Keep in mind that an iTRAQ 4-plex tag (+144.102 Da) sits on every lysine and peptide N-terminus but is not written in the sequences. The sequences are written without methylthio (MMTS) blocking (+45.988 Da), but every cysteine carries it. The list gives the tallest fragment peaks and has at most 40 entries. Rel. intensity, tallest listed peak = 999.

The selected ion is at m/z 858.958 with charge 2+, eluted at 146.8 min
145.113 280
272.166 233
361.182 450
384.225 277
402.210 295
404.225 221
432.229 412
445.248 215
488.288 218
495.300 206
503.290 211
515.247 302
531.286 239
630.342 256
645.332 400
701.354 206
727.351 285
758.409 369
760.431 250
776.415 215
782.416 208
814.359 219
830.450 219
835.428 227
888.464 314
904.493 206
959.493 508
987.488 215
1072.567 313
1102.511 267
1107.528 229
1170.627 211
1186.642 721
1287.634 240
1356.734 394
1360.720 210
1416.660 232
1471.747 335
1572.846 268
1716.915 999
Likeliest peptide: TDAVNLAEEAIASIR (confident)
Formula: C70[13C]3H125N20[15N]O26
Theoretical neutral mass: 1715.9176 Da
Intensity explained: 46%
Bonds covered: 7 of 14
Organism: Acidithiobacillus ferrooxidans
Neutral mass: 1715.901 Da
Residues whose order the peaks leave open: E8-R15
Ion assignments:
* 361.18 = b2
* 404.23 = a3
* 432.23 = b3
* 503.29 = a4
* 531.29 = b4
* 645.33 = b5
* 758.41 = b6
* 888.46 = y8
* 959.49 = y9
* 1186.64 = y11
* 1356.73 = y13
* 1471.75 = y14
* 1716.92 = precursor

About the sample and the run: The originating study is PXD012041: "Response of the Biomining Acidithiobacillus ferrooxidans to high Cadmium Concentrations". The sample derives from Acidithiobacillus ferrooxidans ATCC 53993. Sample details: strain: ATCC 53993; material: cells; itraq mix: control (114), adapted to 100 mM CdSO4 (115), 60 min shock in 75 mM CdSO4 (116). Proteins were proteolysed with trypsin. Acquisition was done on TripleTOF 5600.